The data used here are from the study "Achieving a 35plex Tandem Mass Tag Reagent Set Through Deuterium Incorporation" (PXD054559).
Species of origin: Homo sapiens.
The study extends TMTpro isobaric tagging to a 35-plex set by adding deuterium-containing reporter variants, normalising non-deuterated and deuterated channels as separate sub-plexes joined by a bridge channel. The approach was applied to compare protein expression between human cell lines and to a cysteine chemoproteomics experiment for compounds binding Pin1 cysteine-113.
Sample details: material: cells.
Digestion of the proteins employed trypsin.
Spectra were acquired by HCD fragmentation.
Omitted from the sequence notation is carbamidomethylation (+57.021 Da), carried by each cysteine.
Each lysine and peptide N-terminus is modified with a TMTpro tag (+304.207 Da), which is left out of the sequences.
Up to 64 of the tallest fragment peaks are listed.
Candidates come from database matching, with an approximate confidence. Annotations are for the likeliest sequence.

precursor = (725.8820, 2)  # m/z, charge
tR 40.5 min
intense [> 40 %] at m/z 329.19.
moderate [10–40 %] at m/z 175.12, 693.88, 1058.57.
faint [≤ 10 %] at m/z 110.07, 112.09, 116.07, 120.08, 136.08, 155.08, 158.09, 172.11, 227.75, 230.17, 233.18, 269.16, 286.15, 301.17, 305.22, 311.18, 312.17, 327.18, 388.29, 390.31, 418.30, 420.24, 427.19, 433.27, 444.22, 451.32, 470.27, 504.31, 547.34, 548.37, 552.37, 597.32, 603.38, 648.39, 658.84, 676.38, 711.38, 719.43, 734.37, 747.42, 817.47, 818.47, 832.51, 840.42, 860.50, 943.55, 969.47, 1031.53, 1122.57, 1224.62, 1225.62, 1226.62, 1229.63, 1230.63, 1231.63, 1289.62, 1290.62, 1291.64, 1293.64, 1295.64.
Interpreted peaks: 329.19 y(3), 693.88 p-CH4SO 2+, 175.12 y(1), 1058.57 b(7)-CH4SO, 312.17 y(3)-NH3, 418.30 b(1), 747.42 b(4), 305.22 cleaved tag, 676.38 b(3), 860.50 b(5), 390.31 a(1), 1122.57 b(7), 547.34 b(2), 158.09 y(1)-NH3, 112.09 R-NH3 immonium, 969.47 y(9)-CH4SO, 311.18 y(3)-H2O, 711.38 y(7)-CH4SO, 155.08 int(PG), 832.51 a(5), 840.42 y(8)-CH4SO, 427.19 y(4)-NH3, 648.39 a(3), 943.55 b(6)-CH4SO, 444.22 y(4), 719.43 a(4)
Putative IDs:
  IEEALM[+15.9949]DPGR | very high, 99%
Modifications: oxidation on M6
Molecular formula: C55[13C]7H104N14[15N]2O21S
Share of listed intensity explained: 69%
Cleavages seen: 8 of 9
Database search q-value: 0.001
Source protein: Protein RRP5 homolog (PDCD11, Q14690)